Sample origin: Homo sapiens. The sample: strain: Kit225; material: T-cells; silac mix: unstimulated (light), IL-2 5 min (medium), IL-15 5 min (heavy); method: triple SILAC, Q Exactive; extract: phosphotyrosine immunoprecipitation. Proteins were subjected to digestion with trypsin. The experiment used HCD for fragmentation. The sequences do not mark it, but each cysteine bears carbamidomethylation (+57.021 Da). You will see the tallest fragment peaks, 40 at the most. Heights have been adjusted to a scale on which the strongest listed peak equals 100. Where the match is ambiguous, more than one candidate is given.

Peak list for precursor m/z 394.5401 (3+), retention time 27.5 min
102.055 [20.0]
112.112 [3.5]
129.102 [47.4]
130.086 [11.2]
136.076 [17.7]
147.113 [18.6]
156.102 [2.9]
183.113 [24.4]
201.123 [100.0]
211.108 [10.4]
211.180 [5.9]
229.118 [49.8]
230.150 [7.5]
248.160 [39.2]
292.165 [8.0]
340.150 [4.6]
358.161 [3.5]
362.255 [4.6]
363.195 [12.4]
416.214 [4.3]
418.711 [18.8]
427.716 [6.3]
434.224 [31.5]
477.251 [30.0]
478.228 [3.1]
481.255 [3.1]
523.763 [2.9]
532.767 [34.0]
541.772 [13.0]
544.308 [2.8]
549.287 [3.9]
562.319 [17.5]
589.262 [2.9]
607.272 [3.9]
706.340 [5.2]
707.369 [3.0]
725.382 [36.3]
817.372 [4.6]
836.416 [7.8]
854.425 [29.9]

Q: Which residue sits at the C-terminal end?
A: Lysine, symbol K.

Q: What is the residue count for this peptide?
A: Its length is 10 residues.

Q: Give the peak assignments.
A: 201.123 is a2, 229.118 is b2, 129.102 is y1-H2O, 248.160 is y2, 725.382 is y6, 532.767 is y9-H2O^2, 434.224 is y4, 477.251 is y8^2, 854.425 is y7, 102.055 is immonium E, 418.711 is y7-H2O^2, 147.113 is y1, 136.076 is immonium Y, 562.319 is y5, 541.772 is y9^2, 363.195 is y6^2, 130.086 is y1-NH3, 211.108 is b2-H2O, 292.165 is int. YK, 836.416 is y7-H2O, 230.150 is y2-H2O, 427.716 is y7^2, 340.150 is int. Q(+0.98)VE-H2O, 416.214 is y4-H2O, 358.161 is int. Q(+0.98)VE, 478.228 is int. EYKG, 707.369 is y6-H2O, 544.308 is y5-H2O

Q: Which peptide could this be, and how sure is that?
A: VQ(+0.98)VEYKGETK
ID confidence: 99%

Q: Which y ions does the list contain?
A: y1, y2, y4, y5, y6, y7, y8 and y9.

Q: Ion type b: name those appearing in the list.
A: b2.

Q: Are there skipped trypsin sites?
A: The chain stayed uncut after K6, which makes 1.

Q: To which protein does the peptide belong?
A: Heat shock-related 70 kDa protein 2 (HSPA2, P54652), residues 104 to 113; it is shared, with other genes numbering 1.